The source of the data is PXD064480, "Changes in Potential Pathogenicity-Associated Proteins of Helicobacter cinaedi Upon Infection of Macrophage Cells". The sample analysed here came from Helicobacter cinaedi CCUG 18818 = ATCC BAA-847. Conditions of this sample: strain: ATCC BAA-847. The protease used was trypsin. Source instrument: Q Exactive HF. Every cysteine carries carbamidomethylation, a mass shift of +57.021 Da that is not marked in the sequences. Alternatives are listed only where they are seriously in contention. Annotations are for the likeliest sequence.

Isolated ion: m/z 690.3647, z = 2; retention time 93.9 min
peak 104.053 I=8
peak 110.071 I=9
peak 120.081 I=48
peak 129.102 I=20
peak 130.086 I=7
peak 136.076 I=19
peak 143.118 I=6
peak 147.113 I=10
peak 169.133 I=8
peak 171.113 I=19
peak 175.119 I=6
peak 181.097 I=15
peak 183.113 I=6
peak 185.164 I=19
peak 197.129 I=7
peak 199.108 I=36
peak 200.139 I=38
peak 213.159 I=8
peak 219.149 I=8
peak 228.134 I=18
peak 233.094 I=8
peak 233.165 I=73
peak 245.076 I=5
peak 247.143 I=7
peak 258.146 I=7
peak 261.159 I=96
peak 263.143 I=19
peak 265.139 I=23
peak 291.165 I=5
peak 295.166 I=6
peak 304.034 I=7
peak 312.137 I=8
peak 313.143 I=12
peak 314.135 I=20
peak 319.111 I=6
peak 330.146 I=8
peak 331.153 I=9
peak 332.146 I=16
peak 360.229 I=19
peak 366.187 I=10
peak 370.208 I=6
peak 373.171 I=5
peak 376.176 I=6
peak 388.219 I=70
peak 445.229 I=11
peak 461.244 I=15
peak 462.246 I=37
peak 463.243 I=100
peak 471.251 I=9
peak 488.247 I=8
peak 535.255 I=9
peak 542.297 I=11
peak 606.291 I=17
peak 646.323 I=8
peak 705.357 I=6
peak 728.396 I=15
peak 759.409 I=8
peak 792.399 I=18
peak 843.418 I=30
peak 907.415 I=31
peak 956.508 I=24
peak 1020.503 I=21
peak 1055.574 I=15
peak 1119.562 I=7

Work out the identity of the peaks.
{"M immonium": 104.053, "F immonium": 120.081, "y1-H2O": 129.102, "y1-NH3": 130.086, "y1": 147.113, "a2": 233.165, "internal SVA": 258.146, "b2": 261.159, "y3": 291.165, "b3": 360.229, "y4-H2O": 370.208, "internal DSVA": 373.171, "y4": 388.219, "y5": 535.255, "y6": 606.291, "y7": 705.357, "y8-CH4SO": 728.396, "y8": 792.399, "y9-CH4SO": 843.418, "y9": 907.415, "y10-CH4SO": 956.508, "y10": 1020.503, "y11-CH4SO": 1055.574, "y11": 1119.562}

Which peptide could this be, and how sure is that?
LFVIDSVAM(ox)PSGK
ID confidence: secure

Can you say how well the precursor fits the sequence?
The theoretical m/z is 690.3656, which gives an error of -1.3 ppm.

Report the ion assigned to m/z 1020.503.
Identity of m/z 1020.503: y10 - the last 10 residues (IDSVAMPSGK), charge 1+.